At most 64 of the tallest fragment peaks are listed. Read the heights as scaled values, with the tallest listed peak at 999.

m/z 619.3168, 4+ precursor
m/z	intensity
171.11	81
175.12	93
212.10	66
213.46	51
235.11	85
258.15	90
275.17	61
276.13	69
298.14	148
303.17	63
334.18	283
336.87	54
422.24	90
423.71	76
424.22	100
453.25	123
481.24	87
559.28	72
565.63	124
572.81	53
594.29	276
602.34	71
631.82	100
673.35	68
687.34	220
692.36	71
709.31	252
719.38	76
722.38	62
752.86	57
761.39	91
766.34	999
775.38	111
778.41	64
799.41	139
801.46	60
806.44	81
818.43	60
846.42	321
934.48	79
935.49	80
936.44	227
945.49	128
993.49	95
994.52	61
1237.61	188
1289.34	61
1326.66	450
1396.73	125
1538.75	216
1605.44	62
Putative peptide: IGYFPNINHAQAVIGLGN[+0.9840]GDFQK
Assignment confidence: confident, 99%
Chemical formula: C113H168N30O33; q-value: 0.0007; Source protein: ABC uptake transporter, substrate-binding protein (NVIE_024150, A0A060HND3); Residues: 56-78; Neutral mass: 2473.238 Da; Residues whose order the peaks leave open: I1-G2, P5-A12, V13-I14, G15-L16, G19-D20, Q22-K23
Peak assignments:
mz,ion
171.11,b2
212.10,PN internal
258.15,y2-NH3
275.17,y2
276.13,FQ internal
334.18,b3
422.24,y3
453.25,a4
481.24,b4
594.29,y5
709.31,y6
761.39,b14-NH3 2+
766.34,y7
936.44,y9
1237.61,b11-H2O
1326.66,b12
1538.75,y15-NH3

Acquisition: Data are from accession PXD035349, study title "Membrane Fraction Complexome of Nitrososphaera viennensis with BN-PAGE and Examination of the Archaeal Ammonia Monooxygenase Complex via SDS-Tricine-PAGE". The sample was sourced from Nitrososphaera viennensis EN76. Sample details: strain: EN76; material: membrane fraction; medium: freshwater medium with ammonium chloride and pyruvate; setting: continuous bioreactor culture; extract: n-dodecyl-beta-D-maltoside solubilised membrane proteins, gel bands. For digestion, trypsin was used. The peptides were measured on Q Exactive HF. Multiply charged fragments may be listed at their singly charged m/z, since the data were charge-deconvoluted.